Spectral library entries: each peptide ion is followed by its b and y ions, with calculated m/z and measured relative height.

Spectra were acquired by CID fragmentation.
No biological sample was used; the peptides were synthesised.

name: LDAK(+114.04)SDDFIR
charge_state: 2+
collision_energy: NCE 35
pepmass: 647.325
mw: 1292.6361
ms2:
- mz: 229.118
  intensity: 6
  assignment: "b2"
- mz: 288.203
  intensity: 6
  assignment: "y2"
- mz: 300.155
  intensity: 3
  assignment: "b3"
- mz: 315.166
  intensity: 1
  assignment: "b5^2"
- mz: 372.680
  intensity: 5
  assignment: "b6^2"
- mz: 376.682
  intensity: 1
  assignment: "y6^2"
- mz: 430.193
  intensity: 3
  assignment: "b7^2"
- mz: 435.271
  intensity: 15
  assignment: "y3"
- mz: 497.751
  intensity: 23
  assignment: "y7^2"
- mz: 503.727
  intensity: 5
  assignment: "b8^2"
- mz: 533.270
  intensity: 57
  assignment: "y8^2"
- mz: 542.293
  intensity: 24
  assignment: "b4"
- mz: 550.298
  intensity: 15
  assignment: "y4"
- mz: 560.269
  intensity: 11
  assignment: "b9^2"
- mz: 590.783
  intensity: 70
  assignment: "y9^2"
- mz: 629.325
  intensity: 100
  assignment: "b5"
- mz: 665.325
  intensity: 12
  assignment: "y5"
- mz: 744.352
  intensity: 13
  assignment: "b6"
- mz: 752.357
  intensity: 66
  assignment: "y6"
- mz: 859.379
  intensity: 16
  assignment: "b7"
- mz: 994.495
  intensity: 9
  assignment: "y7"
- mz: 1006.448
  intensity: 5
  assignment: "b8"
- mz: 1065.532
  intensity: 5
  assignment: "y8"
- mz: 1119.532
  intensity: 7
  assignment: "b9"

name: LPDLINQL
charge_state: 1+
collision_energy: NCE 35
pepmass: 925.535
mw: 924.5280
ms2:
- mz: 326.171
  intensity: 38
  assignment: "b3"
- mz: 374.203
  intensity: 9
  assignment: "y3"
- mz: 439.255
  intensity: 54
  assignment: "b4"
- mz: 487.287
  intensity: 5
  assignment: "y4"
- mz: 552.339
  intensity: 63
  assignment: "b5"
- mz: 600.372
  intensity: 8
  assignment: "y5"
- mz: 666.382
  intensity: 56
  assignment: "b6"
- mz: 715.398
  intensity: 4
  assignment: "y6"
- mz: 794.441
  intensity: 100
  assignment: "b7"
- mz: 812.451
  intensity: 29
  assignment: "y7"

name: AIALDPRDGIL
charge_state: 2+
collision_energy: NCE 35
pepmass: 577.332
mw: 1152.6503
ms2:
- mz: 185.128
  intensity: 17
  assignment: "b2"
- mz: 256.166
  intensity: 31
  assignment: "b3"
- mz: 369.250
  intensity: 26
  assignment: "b4"
- mz: 417.234
  intensity: 1
  assignment: "y4"
- mz: 449.753
  intensity: 7
  assignment: "y8^2"
- mz: 455.243
  intensity: 10
  assignment: "b9^2"
- mz: 484.277
  intensity: 49
  assignment: "b5"
- mz: 485.272
  intensity: 100
  assignment: "y9^2"
- mz: 511.785
  intensity: 79
  assignment: "b10^2"
- mz: 541.814
  intensity: 4
  assignment: "y10^2"
- mz: 670.388
  intensity: 96
  assignment: "y6"
- mz: 737.430
  intensity: 3
  assignment: "b7"
- mz: 785.415
  intensity: 78
  assignment: "y7"
- mz: 852.457
  intensity: 1
  assignment: "b8"
- mz: 898.499
  intensity: 39
  assignment: "y8"
- mz: 909.479
  intensity: 9
  assignment: "b9"
- mz: 969.536
  intensity: 74
  assignment: "y9"
- mz: 1022.563
  intensity: 11
  assignment: "b10"

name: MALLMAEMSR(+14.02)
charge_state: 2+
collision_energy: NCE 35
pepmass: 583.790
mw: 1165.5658
ms2:
- mz: 189.135
  intensity: 4
  assignment: "y1"
- mz: 203.085
  intensity: 11
  assignment: "b2"
- mz: 276.167
  intensity: 13
  assignment: "y2"
- mz: 316.169
  intensity: 39
  assignment: "b3"
- mz: 407.207
  intensity: 18
  assignment: "y3"
- mz: 426.209
  intensity: 3
  assignment: "y7^2"
- mz: 429.253
  intensity: 33
  assignment: "b4"
- mz: 482.751
  intensity: 21
  assignment: "y8^2"
- mz: 518.270
  intensity: 4
  assignment: "y9^2"
- mz: 536.250
  intensity: 33
  assignment: "y4"
- mz: 560.294
  intensity: 46
  assignment: "b5"
- mz: 607.287
  intensity: 68
  assignment: "y5"
- mz: 631.331
  intensity: 23
  assignment: "b6"
- mz: 738.327
  intensity: 100
  assignment: "y6"
- mz: 760.373
  intensity: 14
  assignment: "b7"
- mz: 851.411
  intensity: 43
  assignment: "y7"
- mz: 891.414
  intensity: 15
  assignment: "b8"
- mz: 964.495
  intensity: 20
  assignment: "y8"
- mz: 978.446
  intensity: 8
  assignment: "b9"
- mz: 1035.533
  intensity: 3
  assignment: "y9"

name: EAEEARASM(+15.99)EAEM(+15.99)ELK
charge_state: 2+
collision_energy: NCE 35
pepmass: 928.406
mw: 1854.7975
ms2:
- mz: 260.197
  intensity: 3
  assignment: "y2"
- mz: 330.130
  intensity: 4
  assignment: "b3"
- mz: 389.239
  intensity: 4
  assignment: "y3"
- mz: 459.172
  intensity: 2
  assignment: "b4"
- mz: 496.211
  intensity: 3
  assignment: "b9^2"
- mz: 536.275
  intensity: 17
  assignment: "y4"
- mz: 596.251
  intensity: 5
  assignment: "b11^2"
- mz: 660.772
  intensity: 8
  assignment: "b12^2"
- mz: 663.805
  intensity: 2
  assignment: "y11^2"
- mz: 665.317
  intensity: 12
  assignment: "y5"
- mz: 686.310
  intensity: 8
  assignment: "b6"
- mz: 699.324
  intensity: 25
  assignment: "y12^2"
- mz: 734.290
  intensity: 18
  assignment: "b13^2"
- mz: 736.355
  intensity: 20
  assignment: "y6"
- mz: 757.348
  intensity: 10
  assignment: "b7"
- mz: 763.845
  intensity: 20
  assignment: "y13^2"
- mz: 798.811
  intensity: 21
  assignment: "b14^2"
- mz: 828.366
  intensity: 3
  assignment: "y14^2"
- mz: 844.380
  intensity: 8
  assignment: "b8"
- mz: 855.353
  intensity: 100
  assignment: "b15^2"
- mz: 863.885
  intensity: 28
  assignment: "y15^2"
- mz: 865.397
  intensity: 47
  assignment: "y7"
- mz: 991.415
  intensity: 13
  assignment: "b9"
- mz: 1012.433
  intensity: 3
  assignment: "y8"
- mz: 1099.465
  intensity: 8
  assignment: "y9"
- mz: 1120.458
  intensity: 29
  assignment: "b10"
- mz: 1170.502
  intensity: 5
  assignment: "y10"
- mz: 1191.495
  intensity: 22
  assignment: "b11"
- mz: 1320.537
  intensity: 38
  assignment: "b12"
- mz: 1397.640
  intensity: 2
  assignment: "y12"
- mz: 1467.573
  intensity: 4
  assignment: "b13"
- mz: 1596.615
  intensity: 24
  assignment: "b14"
- mz: 1709.699
  intensity: 14
  assignment: "b15"

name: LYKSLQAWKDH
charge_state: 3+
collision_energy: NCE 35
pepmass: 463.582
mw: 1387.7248
ms2:
- mz: 136.055
  intensity: 5
  assignment: "y2^2"
- mz: 156.077
  intensity: 10
  assignment: "y1"
- mz: 246.644
  intensity: 1
  assignment: "b4^2"
- mz: 271.104
  intensity: 5
  assignment: "y2"
- mz: 277.155
  intensity: 10
  assignment: "b2"
- mz: 293.143
  intensity: 7
  assignment: "y4^2"
- mz: 303.186
  intensity: 1
  assignment: "b5^2"
- mz: 328.661
  intensity: 12
  assignment: "y5^2"
- mz: 367.216
  intensity: 5
  assignment: "b6^2"
- mz: 392.690
  intensity: 5
  assignment: "y6^2"
- mz: 399.199
  intensity: 12
  assignment: "y3"
- mz: 402.734
  intensity: 2
  assignment: "b7^2"
- mz: 405.250
  intensity: 2
  assignment: "b3"
- mz: 449.233
  intensity: 8
  assignment: "y7^2"
- mz: 492.749
  intensity: 34
  assignment: "y8^2"
- mz: 495.774
  intensity: 1
  assignment: "b8^2"
- mz: 556.796
  intensity: 100
  assignment: "y9^2"
- mz: 559.821
  intensity: 1
  assignment: "b9^2"
- mz: 585.278
  intensity: 22
  assignment: "y4"
- mz: 605.366
  intensity: 6
  assignment: "b5"
- mz: 617.335
  intensity: 21
  assignment: "b10^2"
- mz: 638.328
  intensity: 89
  assignment: "y10^2"
- mz: 656.315
  intensity: 24
  assignment: "y5"
- mz: 733.424
  intensity: 4
  assignment: "b6"
- mz: 804.461
  intensity: 3
  assignment: "b7"
- mz: 984.490
  intensity: 2
  assignment: "y8"

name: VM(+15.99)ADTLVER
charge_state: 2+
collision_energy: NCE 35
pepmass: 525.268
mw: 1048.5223
ms2:
- mz: 175.119
  intensity: 1
  assignment: "y1"
- mz: 247.111
  intensity: 15
  assignment: "b2"
- mz: 304.162
  intensity: 7
  assignment: "y2"
- mz: 318.148
  intensity: 5
  assignment: "b3"
- mz: 403.230
  intensity: 8
  assignment: "y3"
- mz: 433.175
  intensity: 6
  assignment: "b4"
- mz: 475.734
  intensity: 20
  assignment: "y8^2"
- mz: 516.314
  intensity: 27
  assignment: "y4"
- mz: 617.362
  intensity: 10
  assignment: "y5"
- mz: 647.307
  intensity: 5
  assignment: "b6"
- mz: 732.389
  intensity: 16
  assignment: "y6"
- mz: 746.375
  intensity: 3
  assignment: "b7"
- mz: 803.426
  intensity: 100
  assignment: "y7"
- mz: 875.418
  intensity: 2
  assignment: "b8"
- mz: 950.461
  intensity: 3
  assignment: "y8"

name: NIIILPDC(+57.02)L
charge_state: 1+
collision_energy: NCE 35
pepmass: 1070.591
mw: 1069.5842
ms2:
- mz: 341.218
  intensity: 8
  assignment: "b3"
- mz: 454.302
  intensity: 26
  assignment: "b4"
- mz: 504.212
  intensity: 100
  assignment: "y4"
- mz: 567.386
  intensity: 21
  assignment: "b5"
- mz: 617.296
  intensity: 64
  assignment: "y5"
- mz: 730.380
  intensity: 19
  assignment: "y6"
- mz: 779.466
  intensity: 3
  assignment: "b7"
- mz: 843.464
  intensity: 5
  assignment: "y7"
- mz: 939.497
  intensity: 18
  assignment: "b8"
- mz: 956.549
  intensity: 1
  assignment: "y8"

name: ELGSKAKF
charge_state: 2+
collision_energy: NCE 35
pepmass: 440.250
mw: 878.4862
ms2:
- mz: 166.086
  intensity: 71
  assignment: "y1"
- mz: 243.134
  intensity: 17
  assignment: "b2"
- mz: 258.145
  intensity: 2
  assignment: "b5^2"
- mz: 290.676
  intensity: 2
  assignment: "y5^2"
- mz: 294.181
  intensity: 11
  assignment: "y2"
- mz: 300.155
  intensity: 2
  assignment: "b3"
- mz: 319.187
  intensity: 25
  assignment: "y6^2"
- mz: 357.711
  intensity: 47
  assignment: "b7^2"
- mz: 365.218
  intensity: 19
  assignment: "y3"
- mz: 375.729
  intensity: 57
  assignment: "y7^2"
- mz: 387.187
  intensity: 6
  assignment: "b4"
- mz: 493.313
  intensity: 9
  assignment: "y4"
- mz: 515.282
  intensity: 2
  assignment: "b5"
- mz: 580.345
  intensity: 5
  assignment: "y5"
- mz: 586.320
  intensity: 9
  assignment: "b6"
- mz: 637.367
  intensity: 100
  assignment: "y6"
- mz: 714.414
  intensity: 46
  assignment: "b7"
- mz: 750.451
  intensity: 1
  assignment: "y7"

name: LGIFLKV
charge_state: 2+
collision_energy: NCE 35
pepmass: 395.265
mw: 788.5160
ms2:
- mz: 118.086
  intensity: 13
  assignment: "y1"
- mz: 171.113
  intensity: 34
  assignment: "b2"
- mz: 246.181
  intensity: 34
  assignment: "y2"
- mz: 284.197
  intensity: 1
  assignment: "b3"
- mz: 310.213
  intensity: 60
  assignment: "y5^2"
- mz: 336.726
  intensity: 36
  assignment: "b6^2"
- mz: 338.723
  intensity: 4
  assignment: "y6^2"
- mz: 359.265
  intensity: 66
  assignment: "y3"
- mz: 431.265
  intensity: 41
  assignment: "b4"
- mz: 544.349
  intensity: 75
  assignment: "b5"
- mz: 619.418
  intensity: 100
  assignment: "y5"
- mz: 672.444
  intensity: 62
  assignment: "b6"
- mz: 676.439
  intensity: 58
  assignment: "y6"

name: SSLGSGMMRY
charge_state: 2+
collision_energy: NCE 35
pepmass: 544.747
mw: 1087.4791
ms2:
- mz: 175.071
  intensity: 5
  assignment: "b2"
- mz: 182.081
  intensity: 14
  assignment: "y1"
- mz: 288.155
  intensity: 6
  assignment: "b3"
- mz: 329.146
  intensity: 1
  assignment: "y5^2"
- mz: 338.182
  intensity: 25
  assignment: "y2"
- mz: 345.177
  intensity: 15
  assignment: "b4"
- mz: 372.662
  intensity: 2
  assignment: "y6^2"
- mz: 401.173
  intensity: 1
  assignment: "y7^2"
- mz: 432.209
  intensity: 14
  assignment: "b5"
- mz: 454.210
  intensity: 38
  assignment: "b9^2"
- mz: 457.715
  intensity: 100
  assignment: "y8^2"
- mz: 469.223
  intensity: 35
  assignment: "y3"
- mz: 489.230
  intensity: 8
  assignment: "b6"
- mz: 501.231
  intensity: 8
  assignment: "y9^2"
- mz: 600.263
  intensity: 17
  assignment: "y4"
- mz: 620.271
  intensity: 10
  assignment: "b7"
- mz: 657.285
  intensity: 69
  assignment: "y5"
- mz: 744.317
  intensity: 44
  assignment: "y6"
- mz: 751.311
  intensity: 6
  assignment: "b8"
- mz: 801.338
  intensity: 97
  assignment: "y7"
- mz: 907.412
  intensity: 30
  assignment: "b9"
- mz: 914.422
  intensity: 19
  assignment: "y8"